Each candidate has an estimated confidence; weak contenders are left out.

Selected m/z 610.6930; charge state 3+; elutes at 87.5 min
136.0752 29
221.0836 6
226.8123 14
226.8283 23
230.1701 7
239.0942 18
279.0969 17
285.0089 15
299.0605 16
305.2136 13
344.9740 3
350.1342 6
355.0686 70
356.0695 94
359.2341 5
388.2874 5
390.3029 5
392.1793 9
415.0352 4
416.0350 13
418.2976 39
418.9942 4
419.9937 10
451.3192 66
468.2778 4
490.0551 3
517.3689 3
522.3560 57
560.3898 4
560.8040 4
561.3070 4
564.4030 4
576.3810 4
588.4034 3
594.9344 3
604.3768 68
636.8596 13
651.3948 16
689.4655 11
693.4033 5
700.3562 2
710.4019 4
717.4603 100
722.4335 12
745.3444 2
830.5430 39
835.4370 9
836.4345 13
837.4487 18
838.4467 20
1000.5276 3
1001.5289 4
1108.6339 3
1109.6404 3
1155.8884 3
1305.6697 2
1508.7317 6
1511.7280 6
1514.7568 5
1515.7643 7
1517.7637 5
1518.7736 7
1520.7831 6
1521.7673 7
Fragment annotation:
  136.0752 Y immonium
  279.0969 internal YD
  305.2136 intact tag
  350.1342 internal YDA
  390.3029 a1
  392.1793 internal IYD
  418.2976 b1
  451.3192 y1
  522.3560 y2
  576.3810 a2
  604.3768 b2
  651.3948 y3
  689.4655 a3
  717.4603 b3
  722.4335 y4
  830.5430 b4
  1000.5276 y6
  1108.6339 b6
  1109.6404 b6+i
Putative peptide: (tmtpro)-IWIIYDAEAK(tmtpro) - 99%
PTMs: a TMTpro tag on the N-terminus and a TMTpro tag on K10
Chemical formula: C75[13C]14H138N14[15N]4O22
Calculated mass: 1829.0584 Da
Mass error: -0.7 ppm
Cleavages seen: 8 of 9
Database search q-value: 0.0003
Neutral mass: 1829.057 Da
Order not fixed by the main ion series: Y5-D6

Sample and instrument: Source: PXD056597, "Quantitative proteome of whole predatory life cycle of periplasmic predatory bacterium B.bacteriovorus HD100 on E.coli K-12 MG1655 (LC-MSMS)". The sample was taken from Bdellovibrio bacteriovorus HD100. Sample conditions: strain: HD100 and K-12 MG1655; material: cell pellet; genotype: wild type; medium: Ca/HEPES buffer. Proteolysis was carried out with trypsin. Source instrument: Orbitrap Fusion Lumos.